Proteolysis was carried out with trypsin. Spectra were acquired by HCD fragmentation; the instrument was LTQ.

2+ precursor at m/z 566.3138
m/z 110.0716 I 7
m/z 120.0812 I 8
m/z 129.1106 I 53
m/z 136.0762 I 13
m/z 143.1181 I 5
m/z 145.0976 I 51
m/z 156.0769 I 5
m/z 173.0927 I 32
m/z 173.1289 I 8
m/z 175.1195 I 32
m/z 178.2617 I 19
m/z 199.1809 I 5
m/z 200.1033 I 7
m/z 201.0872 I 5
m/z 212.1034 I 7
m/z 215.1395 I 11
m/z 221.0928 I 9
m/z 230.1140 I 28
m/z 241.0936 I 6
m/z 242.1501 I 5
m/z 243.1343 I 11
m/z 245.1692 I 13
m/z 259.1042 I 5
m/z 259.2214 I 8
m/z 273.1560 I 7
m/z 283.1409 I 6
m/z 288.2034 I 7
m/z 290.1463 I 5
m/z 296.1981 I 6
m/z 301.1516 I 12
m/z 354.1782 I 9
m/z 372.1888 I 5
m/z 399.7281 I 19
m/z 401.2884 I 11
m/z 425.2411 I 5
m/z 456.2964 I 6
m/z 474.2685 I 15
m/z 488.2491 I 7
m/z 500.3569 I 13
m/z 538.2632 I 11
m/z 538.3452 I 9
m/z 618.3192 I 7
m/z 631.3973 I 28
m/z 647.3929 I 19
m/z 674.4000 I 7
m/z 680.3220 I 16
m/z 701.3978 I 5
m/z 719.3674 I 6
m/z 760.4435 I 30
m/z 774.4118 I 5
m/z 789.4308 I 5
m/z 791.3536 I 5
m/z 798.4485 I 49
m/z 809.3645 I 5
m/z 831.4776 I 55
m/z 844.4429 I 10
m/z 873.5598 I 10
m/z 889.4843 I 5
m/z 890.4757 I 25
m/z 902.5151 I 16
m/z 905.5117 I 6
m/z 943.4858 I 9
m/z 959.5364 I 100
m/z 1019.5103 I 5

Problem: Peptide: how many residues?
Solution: Residues: 11.

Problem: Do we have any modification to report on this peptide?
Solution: No, there is none to report.

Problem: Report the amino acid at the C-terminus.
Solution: R = arginine.

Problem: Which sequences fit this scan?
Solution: TAGAAEMVLIR
Posterior probability: 99%

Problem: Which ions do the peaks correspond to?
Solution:
mz,ion
145.0976,a2
173.0927,b2
175.1195,y1
200.1033,int. AGA
201.0872,int. AE
212.1034,b3-H2O
230.1140,b3
273.1560,a4
283.1409,b4-H2O
288.2034,y2
301.1516,b4
354.1782,b5-H2O
372.1888,b5
401.2884,y3
500.3569,y4
631.3973,y5
760.4435,y6
831.4776,y7
902.5151,y8
959.5364,y9

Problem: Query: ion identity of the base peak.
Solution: The ion y9 accounts for m/z 959.5364: the last 9 residues (GAAEMVLIR), charge 1+.

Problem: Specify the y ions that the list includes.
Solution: y1, y2, y3, y4, y5, y6, y7, y8 and y9.

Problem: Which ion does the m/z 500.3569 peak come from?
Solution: Ion y4 is the peak at m/z 500.3569: the last 4 residues (VLIR), charge 1+.

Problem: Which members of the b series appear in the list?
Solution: b2, b3, b4 and b5.